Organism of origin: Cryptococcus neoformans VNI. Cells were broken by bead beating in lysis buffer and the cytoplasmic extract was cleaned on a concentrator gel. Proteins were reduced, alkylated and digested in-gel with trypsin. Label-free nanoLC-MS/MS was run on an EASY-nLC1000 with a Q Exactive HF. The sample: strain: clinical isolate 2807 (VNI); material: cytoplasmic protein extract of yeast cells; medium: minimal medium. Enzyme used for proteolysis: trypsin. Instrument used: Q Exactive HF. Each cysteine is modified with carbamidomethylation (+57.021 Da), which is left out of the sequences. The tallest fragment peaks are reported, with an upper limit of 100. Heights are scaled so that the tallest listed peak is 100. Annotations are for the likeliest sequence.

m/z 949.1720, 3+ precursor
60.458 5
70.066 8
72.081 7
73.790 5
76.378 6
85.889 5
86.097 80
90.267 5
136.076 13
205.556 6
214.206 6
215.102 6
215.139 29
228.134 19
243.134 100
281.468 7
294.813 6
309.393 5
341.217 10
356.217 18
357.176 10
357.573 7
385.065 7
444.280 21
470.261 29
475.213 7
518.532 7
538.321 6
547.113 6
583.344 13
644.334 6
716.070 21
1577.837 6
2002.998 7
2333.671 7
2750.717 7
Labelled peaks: 444.280 = y4, 243.134 = b2 +IE, 356.217 = b3 +I, 470.261 = b4 +N, 583.344 = b5 +L, 215.139 = a2, 228.134 = int. IN, 341.217 = int. INL, 357.176 = int. EIN, 70.066 = Imm-P, 86.097 = Imm-L/I
Rank 1: IEINLSELEPHINGPFTPDLATPLSK - 60%
Observed mass: 2844.494 Da